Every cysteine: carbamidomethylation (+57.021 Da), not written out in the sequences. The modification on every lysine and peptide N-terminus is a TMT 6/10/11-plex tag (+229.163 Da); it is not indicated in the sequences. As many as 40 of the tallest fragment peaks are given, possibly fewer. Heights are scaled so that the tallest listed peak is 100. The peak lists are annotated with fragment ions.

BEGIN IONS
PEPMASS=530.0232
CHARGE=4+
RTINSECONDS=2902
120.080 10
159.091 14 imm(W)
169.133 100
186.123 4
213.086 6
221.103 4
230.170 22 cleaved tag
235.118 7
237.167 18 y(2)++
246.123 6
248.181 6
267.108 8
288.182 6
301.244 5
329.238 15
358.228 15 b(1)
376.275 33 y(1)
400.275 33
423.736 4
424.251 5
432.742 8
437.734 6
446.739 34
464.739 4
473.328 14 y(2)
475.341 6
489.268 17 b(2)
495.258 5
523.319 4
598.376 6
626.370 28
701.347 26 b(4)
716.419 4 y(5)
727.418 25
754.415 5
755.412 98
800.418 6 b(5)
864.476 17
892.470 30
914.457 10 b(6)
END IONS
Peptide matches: {"QMPDVNVSWDGEGPK": "very high, 99%"}
Modified residues: only the fixed ones
Mass error: -1.3 ppm
Matched intensity: 27%
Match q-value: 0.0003
Source protein: Pyruvate dehydrogenase protein X component, mitochondrial (PDHX, O00330)
Position in protein: 342-356
Order not shown by the fragments: P3-D4, V7-D10, G11-G13

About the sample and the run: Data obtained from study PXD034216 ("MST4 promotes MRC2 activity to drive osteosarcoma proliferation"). The biological source of the sample is Homo sapiens. The sample: strain: SaOS-2; material: osteosarcoma cells; tmt mix: MST4 overexpression and empty vector control, three replicates each. Cleavage enzyme: trypsin. MS2 spectra: HCD, acquired on Orbitrap Fusion.